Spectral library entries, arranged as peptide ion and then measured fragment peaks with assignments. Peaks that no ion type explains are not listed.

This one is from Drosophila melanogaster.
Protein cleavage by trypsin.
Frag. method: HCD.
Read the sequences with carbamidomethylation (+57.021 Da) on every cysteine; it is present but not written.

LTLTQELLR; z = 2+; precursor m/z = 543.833
101.072;39 imm(Q)
102.056;45 imm(E)
158.093;54 y(1)-NH3
175.120;346 y(1)
187.145;575 a(2)
197.129;306 b(2)-H2O
215.140;409 b(2)
230.115;37 internal TQ
288.205;161 y(2)
310.214;113 b(3)-H2O
401.289;116 y(3)
472.239;72 internal LTQE
530.334;173 y(4)
641.365;82 y(5)-NH3
658.391;419 y(5)
759.440;999 y(6)
854.512;96 y(7)-H2O
855.501;40 y(7)-NH3
872.525;970 y(7)
973.570;352 y(8)
Match probability: 0.99